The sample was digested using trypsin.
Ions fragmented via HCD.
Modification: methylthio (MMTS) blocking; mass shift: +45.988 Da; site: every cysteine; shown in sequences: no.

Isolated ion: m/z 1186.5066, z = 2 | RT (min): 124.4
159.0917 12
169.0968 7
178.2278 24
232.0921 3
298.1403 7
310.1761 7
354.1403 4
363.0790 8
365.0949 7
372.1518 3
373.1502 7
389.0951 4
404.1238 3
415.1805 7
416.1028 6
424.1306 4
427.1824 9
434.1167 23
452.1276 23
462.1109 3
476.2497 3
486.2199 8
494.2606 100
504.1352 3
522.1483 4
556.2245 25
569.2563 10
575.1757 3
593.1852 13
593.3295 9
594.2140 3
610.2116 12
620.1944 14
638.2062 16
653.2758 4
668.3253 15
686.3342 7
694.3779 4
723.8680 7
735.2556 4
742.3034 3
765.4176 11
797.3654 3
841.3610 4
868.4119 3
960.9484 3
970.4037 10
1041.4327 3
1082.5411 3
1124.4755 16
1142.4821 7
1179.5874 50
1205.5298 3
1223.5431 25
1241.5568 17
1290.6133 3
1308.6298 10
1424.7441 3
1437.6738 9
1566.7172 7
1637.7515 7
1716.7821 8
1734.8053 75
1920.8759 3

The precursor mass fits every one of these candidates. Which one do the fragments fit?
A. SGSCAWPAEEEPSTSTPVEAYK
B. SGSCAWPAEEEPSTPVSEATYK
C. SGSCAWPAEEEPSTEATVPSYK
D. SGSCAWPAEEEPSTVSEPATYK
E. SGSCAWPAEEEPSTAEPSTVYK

C

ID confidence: very strong, 99%
Annotation: imm(W) = 159.09 | internal-PA = 169.10 | b3 = 232.09 | internal-PAE = 298.14 | y2 = 310.18 | b4-H2O = 363.08 | internal-GSCA = 365.09 | internal-EPST = 415.18 | a5 = 424.13 | internal-PAEE = 427.18 | b5-H2O = 434.12 | b5 = 452.13 | y4-H2O = 476.25 | internal-PSTEA = 486.22 | y4 = 494.26 | internal-PAEEE = 556.22 | y5 = 593.33 | a6 = 610.21 | b6-H2O = 620.19 | b6 = 638.21 | internal-PAEEEP = 653.28 | y6 = 694.38 | b7 = 735.26 | y7 = 765.42 | y17++ = 960.95 | y10 = 1082.54 | y11 = 1179.59 | y12-H2O = 1290.61 | y12 = 1308.63 | y13 = 1437.67 | y14 = 1566.72 | y15 = 1637.75 | y16-H2O = 1716.78 | y16 = 1734.81 | y17 = 1920.88